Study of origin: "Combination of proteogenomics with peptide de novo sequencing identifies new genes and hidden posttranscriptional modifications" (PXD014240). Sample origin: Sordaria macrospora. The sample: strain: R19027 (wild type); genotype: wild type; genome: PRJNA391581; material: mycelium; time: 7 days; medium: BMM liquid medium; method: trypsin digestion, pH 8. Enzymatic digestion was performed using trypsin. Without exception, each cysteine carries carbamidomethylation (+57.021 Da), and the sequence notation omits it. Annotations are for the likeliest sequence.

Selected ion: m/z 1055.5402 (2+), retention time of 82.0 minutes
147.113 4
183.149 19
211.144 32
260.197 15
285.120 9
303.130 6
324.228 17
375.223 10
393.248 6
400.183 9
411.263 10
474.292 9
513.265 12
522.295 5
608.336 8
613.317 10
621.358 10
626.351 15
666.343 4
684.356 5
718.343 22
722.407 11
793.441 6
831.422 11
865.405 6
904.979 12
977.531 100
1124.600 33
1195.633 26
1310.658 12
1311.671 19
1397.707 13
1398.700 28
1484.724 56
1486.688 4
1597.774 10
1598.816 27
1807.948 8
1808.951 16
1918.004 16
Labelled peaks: y_9 977.531; y_14 1484.724; y_10 1124.600; internal-PL 211.144; y_11 1195.633; internal-PL-28 183.149; y_12 iso1 1311.671; internal-PLL 324.228; y_17 iso1 1808.951; y_18-18 1918.004; y_2 260.197; b_6 626.351; y_13 1397.707; b_5 513.265; y_12 1310.658; y_6 722.407; internal-PLLSSD 613.317; internal-PLLS 411.263; y_3 375.223; y_5 621.358; y_4 474.292; b_4 400.183; b_3-18 285.120; b_6-18 608.336; y_17 1807.948; b_3 303.130; y_7 793.441; y_1 147.113
Candidate: SSQPLLSSDAFPSATFVDLK (0.99)
Modified residues: none | Matched intensity: 79% | Cleavages seen: 16 of 19 | Protein match: Phenylalanine--tRNA ligase alpha subunit (SMACR_09396, A0A8S8ZH54) | Protein positions: 25-44 | Observed mass: 2109.066 Da